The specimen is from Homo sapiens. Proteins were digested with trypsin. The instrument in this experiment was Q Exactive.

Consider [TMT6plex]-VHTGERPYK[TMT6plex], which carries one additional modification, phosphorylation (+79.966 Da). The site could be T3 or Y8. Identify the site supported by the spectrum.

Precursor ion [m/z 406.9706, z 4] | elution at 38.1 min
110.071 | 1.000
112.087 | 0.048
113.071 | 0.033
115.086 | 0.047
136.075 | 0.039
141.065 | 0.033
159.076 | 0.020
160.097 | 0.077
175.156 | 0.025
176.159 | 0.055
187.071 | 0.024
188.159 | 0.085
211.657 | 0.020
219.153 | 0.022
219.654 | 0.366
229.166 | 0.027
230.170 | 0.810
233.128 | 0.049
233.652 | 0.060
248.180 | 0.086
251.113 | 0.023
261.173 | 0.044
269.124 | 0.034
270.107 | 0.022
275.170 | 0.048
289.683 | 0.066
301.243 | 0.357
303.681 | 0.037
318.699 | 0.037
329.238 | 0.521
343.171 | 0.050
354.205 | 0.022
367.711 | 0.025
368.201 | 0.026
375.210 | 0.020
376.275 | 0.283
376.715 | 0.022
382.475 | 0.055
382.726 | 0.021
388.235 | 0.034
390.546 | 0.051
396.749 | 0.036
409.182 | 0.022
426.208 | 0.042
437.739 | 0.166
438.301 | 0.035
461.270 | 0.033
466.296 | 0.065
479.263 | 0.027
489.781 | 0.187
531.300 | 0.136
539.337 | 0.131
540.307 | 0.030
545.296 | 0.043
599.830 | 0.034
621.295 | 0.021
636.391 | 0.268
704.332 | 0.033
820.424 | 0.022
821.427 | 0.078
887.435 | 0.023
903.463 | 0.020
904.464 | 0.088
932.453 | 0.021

The modified site is T3, giving [TMT6plex]-VHT[Phospho]GERPYK[TMT6plex]. Judged by y6^2+ at 489.781, y2 at 539.337 and y3 at 636.391, the fit is to T3 and not to Y8.

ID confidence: very high
Peak identities: 376.28 (y1), 539.34 (y2), 636.39 (y3), 318.70 (y3^2+), 396.75 (y4^2+), 461.27 (y5^2+), 489.78 (y6^2+), 329.24 (b1), 466.30 (b2), 233.65 (b2^2+), 704.33 (b4), 388.24 (y4-17^2+), 531.30 (y7-98^2+), 599.83 (y8-98^2+), 275.17 (b3-98^2+), 303.68 (b4-98^2+), 368.20 (b5-98^2+), 301.24 (a1), 438.30 (a2), 382.48 (precursor-98^4+), 159.08 (internal GE-28), 187.07 (internal GE), 343.17 (internal GER), 110.07 (immonium H), 112.09 (immonium R-17), 136.08 (immonium Y), 230.17 (whole tag), 382.73 (precursor-98^4+ isotope)